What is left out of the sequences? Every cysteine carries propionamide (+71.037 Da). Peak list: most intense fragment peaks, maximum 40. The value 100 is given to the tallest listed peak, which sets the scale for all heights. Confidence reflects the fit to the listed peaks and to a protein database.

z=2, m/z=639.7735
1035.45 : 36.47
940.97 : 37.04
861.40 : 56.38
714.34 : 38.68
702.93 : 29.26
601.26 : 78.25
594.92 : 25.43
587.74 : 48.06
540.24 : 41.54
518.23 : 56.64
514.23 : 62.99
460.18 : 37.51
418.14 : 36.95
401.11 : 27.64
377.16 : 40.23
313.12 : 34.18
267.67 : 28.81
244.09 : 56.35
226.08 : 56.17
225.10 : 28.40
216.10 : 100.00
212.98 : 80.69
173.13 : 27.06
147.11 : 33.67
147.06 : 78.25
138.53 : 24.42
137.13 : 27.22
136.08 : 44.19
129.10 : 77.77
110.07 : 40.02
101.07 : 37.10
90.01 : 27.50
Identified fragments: 110.07 [Imm-H]; 216.10 [a2]; 225.10 [int. SH]; 226.08 [b2-H2O]; 244.09 [b2]; 377.16 [y3]; 401.11 [b3-NH3]; 418.14 [b3]; 514.23 [y4]; 518.23 [y8^2+]; 601.26 [y5]; 714.34 [y6]; 861.40 [y7]; 1035.45 [y8]
Best hit: NECFLSHKDD
Match confidence: high, 99%
Modifications: only the fixed ones
Elemental formula: C53H79N15O20S
Theoretical neutral mass: 1277.5347 Da
Mass error: -1.7 ppm
Source protein: Albumin (ALB, P02769)
Measured neutral mass: 1277.532 Da
Termini: one end was not made by the enzyme

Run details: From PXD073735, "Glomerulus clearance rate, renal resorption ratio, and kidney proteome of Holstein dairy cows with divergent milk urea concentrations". The origin of the sample is Bos taurus. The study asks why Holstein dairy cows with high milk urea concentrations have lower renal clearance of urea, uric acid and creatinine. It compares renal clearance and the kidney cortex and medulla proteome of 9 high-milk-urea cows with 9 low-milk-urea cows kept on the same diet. Sample conditions: strain: German Holstein; material: kidney cortex and medulla; medium: total mixed ration, 15% crude protein. The digestion used trypsin. The data come from Q Exactive HF.